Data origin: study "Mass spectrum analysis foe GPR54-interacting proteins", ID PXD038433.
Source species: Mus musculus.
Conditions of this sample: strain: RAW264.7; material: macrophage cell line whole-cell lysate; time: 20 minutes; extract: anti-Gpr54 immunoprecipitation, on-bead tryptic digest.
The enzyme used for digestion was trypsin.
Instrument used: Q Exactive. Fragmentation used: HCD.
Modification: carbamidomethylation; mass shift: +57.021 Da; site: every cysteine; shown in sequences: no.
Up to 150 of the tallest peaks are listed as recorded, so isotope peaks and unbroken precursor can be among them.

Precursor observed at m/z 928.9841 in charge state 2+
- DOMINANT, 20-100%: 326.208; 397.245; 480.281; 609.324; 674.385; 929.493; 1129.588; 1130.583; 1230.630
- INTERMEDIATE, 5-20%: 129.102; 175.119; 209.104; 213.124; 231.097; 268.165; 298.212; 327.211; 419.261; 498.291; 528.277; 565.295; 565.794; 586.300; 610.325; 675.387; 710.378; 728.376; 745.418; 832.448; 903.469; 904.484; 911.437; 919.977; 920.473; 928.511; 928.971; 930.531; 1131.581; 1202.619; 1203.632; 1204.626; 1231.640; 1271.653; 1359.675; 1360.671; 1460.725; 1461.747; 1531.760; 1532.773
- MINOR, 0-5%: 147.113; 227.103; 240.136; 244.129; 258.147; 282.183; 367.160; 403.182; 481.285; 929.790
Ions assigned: 129.102 y1-H2O+; 147.113 y1+; 213.124 b2+; 227.103 int PE; 231.097 int TE; 298.212 a3+; 326.208 b3+; 327.211 b3+ 13C; 397.245 b4+; 403.182 int ATET; 419.261 y4+; 480.281 b5-H2O+; 481.285 b5-H2O+ 13C; 498.291 b5+; 528.277 int PGTSGK; 565.295 y12++; 565.794 y12++ 13C; 609.324 b6-H2O+; 610.325 b6-H2O+ 13C; 674.385 y7+; 675.387 y7+ 13C; 710.378 b7-H2O+; 728.376 b7+; 745.418 y8+; 832.448 y9+; 919.977 prec-H2O++; 920.473 prec-NH3++; 1129.588 y12+; 1130.583 y12+ 13C; 1131.581 y12+ 13C2; 1230.630 y13+; 1231.640 y13+ 13C; 1359.675 y14+; 1360.671 y14+ 13C; 1460.725 y15+; 1531.760 y16+; 1532.773 y16+ 13C
First choice: (+27.99)-ALLATETPEASAPGTSGKK [0.90]
Mods: formylation on the N-terminus | Elemental formula: C79H133N21O30 | Calculated mass: 1855.9527 Da | Precursor error: +0.5 ppm | Matched intensity: 77% | Order taken from the database: A1-L2, P8-A10, P13-T15, S16-K18